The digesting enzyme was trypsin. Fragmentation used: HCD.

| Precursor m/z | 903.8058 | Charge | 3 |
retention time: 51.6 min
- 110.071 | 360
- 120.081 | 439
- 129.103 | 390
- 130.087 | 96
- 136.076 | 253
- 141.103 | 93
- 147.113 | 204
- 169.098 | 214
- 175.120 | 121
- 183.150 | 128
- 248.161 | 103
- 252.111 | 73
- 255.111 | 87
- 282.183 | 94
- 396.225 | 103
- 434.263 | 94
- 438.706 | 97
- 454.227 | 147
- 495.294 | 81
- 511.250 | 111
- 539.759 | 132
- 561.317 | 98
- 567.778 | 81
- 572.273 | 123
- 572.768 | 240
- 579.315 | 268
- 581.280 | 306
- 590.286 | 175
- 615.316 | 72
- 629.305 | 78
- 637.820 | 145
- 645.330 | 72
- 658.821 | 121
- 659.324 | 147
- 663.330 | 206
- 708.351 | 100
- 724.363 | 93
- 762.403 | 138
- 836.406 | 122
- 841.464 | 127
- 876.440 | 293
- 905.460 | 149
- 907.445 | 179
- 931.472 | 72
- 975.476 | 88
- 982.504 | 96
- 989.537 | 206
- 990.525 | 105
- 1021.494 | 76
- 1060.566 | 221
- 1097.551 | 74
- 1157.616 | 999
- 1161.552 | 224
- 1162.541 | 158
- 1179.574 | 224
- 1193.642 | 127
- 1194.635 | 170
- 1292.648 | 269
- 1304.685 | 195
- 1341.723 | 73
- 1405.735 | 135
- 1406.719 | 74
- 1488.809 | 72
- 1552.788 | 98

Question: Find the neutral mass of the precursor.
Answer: 2708.396 Da, the result of (m/z minus 1.00728) times 3.

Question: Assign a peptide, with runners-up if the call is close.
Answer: RLYQM(ox)QANGTLLFPAINVNDSVTK
Chance of being right: 99%
Other candidates: none

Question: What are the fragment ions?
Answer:
y11 1157.616
imm F 120.081
y1-H2O 129.103
b10-H2O²⁺ 581.280
y8 876.440
b11 1292.648
y11²⁺ 579.315
imm Y 136.076
b10 1179.574
b10-H2O 1161.552
y10 1060.566
internal PA 169.098
y6 663.330
y9 989.537
y1 147.113
y12 1304.685
b7 907.445
b10²⁺ 590.286
b10-NH3 1162.541
b7²⁺ 454.227
b11-H2O²⁺ 637.820
y7 762.403
b12 1405.735
b9²⁺ 539.759
b6 836.406
b8²⁺ 511.250
y2 248.161
internal PAIN 396.225
b5 708.351
b13 1552.788
b4 561.317
y1-NH3 130.087
y4 434.263
internal PAI 282.183
internal PA-CO 141.103
internal PAINV 495.294
b8 1021.494
b12-CH4SO 1341.723
y6-H2O 645.330
b13-CH4SO 1488.809

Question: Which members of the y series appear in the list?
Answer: y1, y2, y4, y6, y7, y8, y9, y10, y11 and y12.